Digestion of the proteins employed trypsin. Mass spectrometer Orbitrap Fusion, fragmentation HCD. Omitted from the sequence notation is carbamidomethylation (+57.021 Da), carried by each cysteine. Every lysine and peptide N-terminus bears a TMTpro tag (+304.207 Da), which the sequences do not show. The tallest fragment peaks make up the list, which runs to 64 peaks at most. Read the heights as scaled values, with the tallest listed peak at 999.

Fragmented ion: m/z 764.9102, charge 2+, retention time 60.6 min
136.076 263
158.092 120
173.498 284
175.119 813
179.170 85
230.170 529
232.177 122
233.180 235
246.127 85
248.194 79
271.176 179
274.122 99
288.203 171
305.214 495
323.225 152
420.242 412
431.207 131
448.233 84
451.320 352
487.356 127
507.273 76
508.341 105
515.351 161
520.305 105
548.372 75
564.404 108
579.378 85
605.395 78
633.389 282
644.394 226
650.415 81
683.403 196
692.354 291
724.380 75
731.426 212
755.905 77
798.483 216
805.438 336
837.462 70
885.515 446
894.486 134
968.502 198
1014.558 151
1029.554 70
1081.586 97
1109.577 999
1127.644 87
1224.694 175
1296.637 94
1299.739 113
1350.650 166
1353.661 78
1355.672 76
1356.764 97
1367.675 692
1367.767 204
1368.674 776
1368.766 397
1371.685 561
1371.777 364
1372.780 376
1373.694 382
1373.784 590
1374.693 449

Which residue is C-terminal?
Arginine, i.e. R.

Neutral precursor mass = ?
Take the m/z, subtract 1.00728, multiply what remains by 2, and you get 1527.806 Da.

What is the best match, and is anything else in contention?
DSQGLYLCLR
Certainty: near certain

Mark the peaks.
ion	m/z
y9	1109.577
y1	175.119
tag ion	305.214
b1	420.242
b5	805.438
b4	692.354
immonium Y	136.076
b6	968.502
y2-NH3	271.176
y2	288.203
y7	894.486
y3-NH3	431.207
y1-NH3	158.092
b7	1081.586
y3	448.233
precursor-H2O^2+	755.905
b2	507.273
y5	724.380
y6	837.462

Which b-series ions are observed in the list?
b1, b2, b4, b5, b6 and b7.

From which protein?
Repulsive guidance molecule BMP co-receptor a (Rgma, D4A188), residues 309 to 318.

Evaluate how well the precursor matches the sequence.
The theoretical m/z is 764.9093, which gives an error of +1.2 ppm.